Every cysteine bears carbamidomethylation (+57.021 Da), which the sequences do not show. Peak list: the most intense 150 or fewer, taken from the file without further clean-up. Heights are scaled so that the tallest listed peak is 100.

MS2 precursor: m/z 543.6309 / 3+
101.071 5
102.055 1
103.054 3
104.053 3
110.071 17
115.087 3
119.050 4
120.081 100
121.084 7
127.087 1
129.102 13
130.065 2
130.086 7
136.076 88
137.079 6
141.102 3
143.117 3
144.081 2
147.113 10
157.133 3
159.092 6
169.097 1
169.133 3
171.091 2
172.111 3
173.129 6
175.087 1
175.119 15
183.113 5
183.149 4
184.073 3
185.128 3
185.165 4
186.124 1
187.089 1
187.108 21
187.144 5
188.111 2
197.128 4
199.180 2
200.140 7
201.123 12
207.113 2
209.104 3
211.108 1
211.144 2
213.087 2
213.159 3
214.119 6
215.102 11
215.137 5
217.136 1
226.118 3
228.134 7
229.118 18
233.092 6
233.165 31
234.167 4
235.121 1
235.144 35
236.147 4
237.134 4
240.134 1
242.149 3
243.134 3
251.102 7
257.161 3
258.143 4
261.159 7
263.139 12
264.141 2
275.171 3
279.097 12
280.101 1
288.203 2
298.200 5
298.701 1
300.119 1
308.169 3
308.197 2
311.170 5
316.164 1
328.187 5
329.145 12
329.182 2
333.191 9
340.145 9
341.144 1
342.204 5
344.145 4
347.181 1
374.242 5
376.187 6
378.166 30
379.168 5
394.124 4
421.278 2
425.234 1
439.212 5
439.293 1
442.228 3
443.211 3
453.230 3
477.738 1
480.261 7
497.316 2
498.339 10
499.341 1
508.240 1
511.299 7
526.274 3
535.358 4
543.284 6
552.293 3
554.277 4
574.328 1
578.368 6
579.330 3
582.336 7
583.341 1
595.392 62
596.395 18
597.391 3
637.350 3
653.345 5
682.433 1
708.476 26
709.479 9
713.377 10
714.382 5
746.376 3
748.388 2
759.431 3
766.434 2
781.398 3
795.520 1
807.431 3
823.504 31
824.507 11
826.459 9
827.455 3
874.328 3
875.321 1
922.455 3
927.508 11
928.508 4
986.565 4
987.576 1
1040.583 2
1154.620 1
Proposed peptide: FLDVNLTIMAHVQK (very high, 99%)
Mods: none
Error: -2.9 ppm
Explained intensity: 32%
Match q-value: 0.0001
Measured neutral mass: 1627.871 Da
Peak annotations: {"147.113": "y1", "275.171": "y2", "374.242": "y3", "511.299": "y4", "582.336": "y5", "713.377": "y6", "826.459": "y7", "927.508": "y8", "1040.583": "y9", "261.159": "b2", "376.187": "b3", "129.102": "y1-H2O", "130.086": "y1-NH3", "257.161": "y2-H2O", "258.143": "y2-NH3", "233.165": "a2", "308.169": "int. AHV", "311.170": "int. NLT-H2O", "328.187": "int. LDV", "329.145": "int. DVN", "329.182": "int. NLT", "340.145": "int. MAH", "439.212": "int. MAHV", "442.228": "int. LDVN", "453.230": "int. IMAH", "101.071": "imm Q", "104.053": "imm M", "110.071": "imm H", "120.081": "imm F", "121.084": "imm F 13C", "234.167": "a2 13C", "583.341": "y5 13C", "714.382": "y6 13C", "827.455": "y7 13C", "928.508": "y8 13C"}

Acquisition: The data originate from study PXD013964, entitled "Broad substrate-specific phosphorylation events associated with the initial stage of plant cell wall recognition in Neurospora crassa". Sample source (organism): Neurospora crassa. Conditions of this sample: strain: FGSC 2489; genotype: wild type; medium: Vogel's salts, pre-grown on 2% sucrose; treatment: glucomannodextrins; dose: 2 mM; time: 2 minute. Cleaved with trypsin. The measurements were made on Q Exactive.